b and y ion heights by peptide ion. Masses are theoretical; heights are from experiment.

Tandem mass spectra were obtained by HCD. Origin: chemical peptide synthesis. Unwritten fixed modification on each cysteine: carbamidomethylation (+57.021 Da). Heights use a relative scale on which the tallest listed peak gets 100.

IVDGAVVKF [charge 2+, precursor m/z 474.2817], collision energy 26
166.086 [4] [y1]
213.160 [37] [b2]
282.181 [1] [y5++]
294.181 [16] [y2]
328.187 [6] [b3]
368.205 [1] [y7++]
385.208 [1] [b4]
391.742 [1] [b8++]
393.250 [9] [y3]
417.740 [1] [y8++]
456.245 [3] [b5]
492.318 [5] [y4]
555.314 [5] [b6]
563.355 [2] [y5]
620.377 [14] [y6]
654.382 [2] [b7]
735.404 [100] [y7]
782.477 [1] [b8]
834.472 [23] [y8]

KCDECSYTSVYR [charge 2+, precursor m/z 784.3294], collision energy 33
175.119 [100] [y1]
289.133 [71] [b2]
338.182 [56] [y2]
404.160 [46] [b3]
437.251 [22] [y3]
524.283 [55] [y4]
533.202 [15] [b4]
625.330 [73] [y5]
693.233 [9] [b5]
720.282 [5] [y11++]
780.265 [7] [b6]
788.394 [58] [y6]
875.426 [100] [y7]
943.328 [6] [b7]
1035.456 [97] [y8]
1044.376 [4] [b8]
1131.408 [3] [b9]
1164.499 [72] [y9]
1230.477 [4] [b10]
1279.526 [98] [y10]
1439.557 [64] [y11]

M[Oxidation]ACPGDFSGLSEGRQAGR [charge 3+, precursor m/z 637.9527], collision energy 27
175.119 [1] [y1]
219.080 [8] [b2]
322.683 [1] [y6++]
379.110 [19] [b3]
515.773 [1] [y10++]
559.289 [2] [y11++]
632.823 [9] [y12++]
644.359 [1] [y6]
648.212 [1] [b6]
690.337 [2] [y13++]
718.847 [6] [y14++]
767.374 [100] [y15++]
847.389 [25] [y16++]
882.908 [5] [y17++]

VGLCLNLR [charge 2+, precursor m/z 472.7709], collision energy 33
157.097 [14] [b2]
175.119 [13] [y1]
270.181 [5] [b3]
288.203 [4] [y2]
338.184 [14] [y5++]
394.726 [6] [y6++]
402.246 [19] [y3]
430.212 [2] [b4]
515.330 [48] [y4]
657.339 [2] [b6]
675.361 [100] [y5]
788.445 [21] [y6]
845.466 [83] [y7]

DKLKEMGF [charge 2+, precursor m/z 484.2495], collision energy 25
166.086 [100] [y1]
223.108 [21] [y2]
244.129 [14] [b2]
354.148 [4] [y3]
357.213 [6] [b3]
401.710 [5] [b7++]
426.736 [36] [y7++]
483.191 [7] [y4]
485.308 [4] [b4]
611.286 [19] [y5]
614.351 [7] [b5]
724.370 [37] [y6]
745.391 [6] [b6]
802.413 [10] [b7]

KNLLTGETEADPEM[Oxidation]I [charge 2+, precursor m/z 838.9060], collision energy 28
132.102 [1] [y1]
243.145 [3] [b2]
279.137 [63] [y2]
356.229 [8] [b3]
408.180 [7] [y3]
469.313 [17] [b4]
505.233 [100] [y4]
529.280 [1] [b10++]
570.361 [12] [b5]
586.793 [5] [b11++]
620.260 [15] [y5]
627.382 [2] [b6]
635.320 [3] [b12++]
699.841 [7] [b13++]
756.425 [15] [b7]
773.359 [5] [b14++]
820.339 [1] [y7]
857.473 [6] [b8]
921.387 [3] [y8]
986.515 [11] [b9]
1057.552 [17] [b10]
1107.451 [2] [y10]
1172.579 [91] [b11]
1208.499 [1] [y11]
1398.675 [12] [b13]

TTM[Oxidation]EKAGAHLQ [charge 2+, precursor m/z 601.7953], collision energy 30
147.076 [26] [y1]
203.103 [29] [b2]
260.160 [46] [y2]
350.138 [7] [b3]
362.709 [1] [y7++]
397.219 [18] [y3]
427.230 [1] [y8++]
468.257 [4] [y4]
472.219 [100] [b9++]
479.181 [12] [b4]
500.748 [62] [y9++]
525.278 [19] [y5]
528.761 [58] [b10++]
551.271 [33] [y10++]
596.315 [37] [y6]
607.276 [4] [b5]
678.313 [8] [b6]
724.410 [22] [y7]
735.334 [3] [b7]
806.371 [10] [b8]
853.453 [21] [y8]
943.430 [25] [b9]
1000.488 [15] [y9]
1056.514 [7] [b10]

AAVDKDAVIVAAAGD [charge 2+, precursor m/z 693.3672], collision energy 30
134.045 [6] [y1]
143.081 [9] [b2]
191.066 [15] [y2]
242.150 [8] [b3]
262.103 [20] [y3]
333.140 [11] [y4]
357.177 [2] [b4]
385.706 [2] [b8++]
404.178 [13] [y5]
442.248 [32] [b9++]
485.272 [2] [b5]
491.782 [100] [b10++]
503.246 [6] [y6]
527.301 [82] [b11++]
562.819 [15] [b12++]
598.338 [2] [b13++]
600.299 [4] [b6]
616.330 [3] [y7]
626.848 [1] [b14++]
671.336 [6] [b7]
770.404 [24] [b8]
883.488 [50] [b9]
982.557 [16] [b10]
1053.594 [9] [b11]
1124.631 [5] [b12]
1144.584 [1] [y12]